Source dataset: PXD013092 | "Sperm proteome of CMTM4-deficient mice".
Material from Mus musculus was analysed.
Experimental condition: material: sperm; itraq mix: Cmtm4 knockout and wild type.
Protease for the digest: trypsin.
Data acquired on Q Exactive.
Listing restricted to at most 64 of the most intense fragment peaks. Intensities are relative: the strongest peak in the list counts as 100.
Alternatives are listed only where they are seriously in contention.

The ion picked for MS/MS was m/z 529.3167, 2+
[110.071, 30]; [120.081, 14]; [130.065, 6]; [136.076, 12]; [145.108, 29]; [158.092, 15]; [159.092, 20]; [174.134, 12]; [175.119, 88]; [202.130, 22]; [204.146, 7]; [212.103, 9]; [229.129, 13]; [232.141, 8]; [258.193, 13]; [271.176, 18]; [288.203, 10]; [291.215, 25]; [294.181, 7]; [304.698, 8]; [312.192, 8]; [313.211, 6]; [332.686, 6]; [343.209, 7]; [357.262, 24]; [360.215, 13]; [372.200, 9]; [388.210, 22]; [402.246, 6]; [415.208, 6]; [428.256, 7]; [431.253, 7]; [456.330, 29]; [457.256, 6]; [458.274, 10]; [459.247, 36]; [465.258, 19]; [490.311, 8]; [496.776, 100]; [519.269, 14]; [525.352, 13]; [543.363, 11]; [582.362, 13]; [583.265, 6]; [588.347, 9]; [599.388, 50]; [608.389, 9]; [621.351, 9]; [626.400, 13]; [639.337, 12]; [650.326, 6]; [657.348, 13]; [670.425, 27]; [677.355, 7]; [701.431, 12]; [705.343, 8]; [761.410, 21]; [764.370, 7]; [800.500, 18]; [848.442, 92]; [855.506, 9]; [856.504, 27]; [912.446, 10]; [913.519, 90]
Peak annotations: 175.119 = y1, 288.203 = y2, 599.388 = y5, 670.425 = y6, 856.504 = y7, 202.130 = b1, 388.210 = b2, 459.247 = b3, 657.348 = b5, 158.092 = y1-NH3, 271.176 = y2-NH3, 582.362 = y5-NH3, 639.337 = b5-H2O, 174.134 = a1, 360.215 = a2, 431.253 = a3, 294.181 = int. PTI-H2O, 312.192 = int. PTI, 159.092 = immonium W, 145.108 = whole tag
Candidates, best first:
#1 (itraq4)-GWAPTILR (0.99)
Modifications: an iTRAQ 4-plex tag on the N-terminus
Formula: C47[13C]3H80N13[15N]O11
Calculated mass: 1056.6202 Da
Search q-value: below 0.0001
Observed mass: 1056.619 Da
Order not shown by the fragments: P4-T5